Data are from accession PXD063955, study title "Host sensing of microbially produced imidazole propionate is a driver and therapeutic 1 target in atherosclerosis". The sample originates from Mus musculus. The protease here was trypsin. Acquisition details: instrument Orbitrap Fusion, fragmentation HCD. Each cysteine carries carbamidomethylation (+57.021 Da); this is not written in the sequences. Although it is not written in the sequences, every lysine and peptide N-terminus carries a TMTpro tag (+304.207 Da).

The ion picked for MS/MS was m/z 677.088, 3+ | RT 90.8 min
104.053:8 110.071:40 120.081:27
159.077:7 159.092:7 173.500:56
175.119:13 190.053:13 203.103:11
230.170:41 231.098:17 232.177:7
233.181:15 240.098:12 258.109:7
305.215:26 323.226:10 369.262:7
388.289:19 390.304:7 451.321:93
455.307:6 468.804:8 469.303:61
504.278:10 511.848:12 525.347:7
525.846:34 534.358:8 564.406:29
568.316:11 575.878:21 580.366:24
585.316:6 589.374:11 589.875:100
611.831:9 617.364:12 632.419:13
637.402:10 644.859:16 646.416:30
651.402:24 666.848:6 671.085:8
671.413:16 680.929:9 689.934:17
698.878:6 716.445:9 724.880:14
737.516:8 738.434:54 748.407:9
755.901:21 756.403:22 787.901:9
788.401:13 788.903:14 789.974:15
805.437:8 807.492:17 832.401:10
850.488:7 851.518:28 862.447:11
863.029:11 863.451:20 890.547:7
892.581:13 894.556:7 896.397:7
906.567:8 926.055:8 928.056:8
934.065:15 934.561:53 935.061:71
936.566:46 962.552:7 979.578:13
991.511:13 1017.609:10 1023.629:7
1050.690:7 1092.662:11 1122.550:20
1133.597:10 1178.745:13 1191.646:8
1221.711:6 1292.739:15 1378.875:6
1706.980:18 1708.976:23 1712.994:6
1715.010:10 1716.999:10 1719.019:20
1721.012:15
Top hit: KAELQLSAEK
How sure: almost certain, 99%
Close rivals: none
Theoretical neutral mass: 2028.2401 Da | Backbone bonds with an ion: 9 of 9 | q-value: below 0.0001 | Taxon: Mus musculus
Peak identities:
* 305.22 = intact tag
* 369.26 = b1++
* 451.32 = y1+
* 469.30 = b3++
* 525.85 = b4++
* 580.37 = y2+
* 589.88 = b5++
* 646.42 = b6++
* 651.40 = y3+
* 671.09 = prec-H2O+++
* 671.41 = prec-NH3+++
* 680.93 = b7-H2O++
* 689.93 = b7++
* 716.45 = b8-H2O++
* 737.52 = b1+
* 738.43 = y4+
* 789.97 = b9++
* 851.52 = y5+
* 962.55 = y6-NH3+
* 979.58 = y6+
* 1050.69 = b4+
* 1092.66 = y7+
* 1178.75 = b5+
* 1221.71 = y8+
* 1292.74 = y9+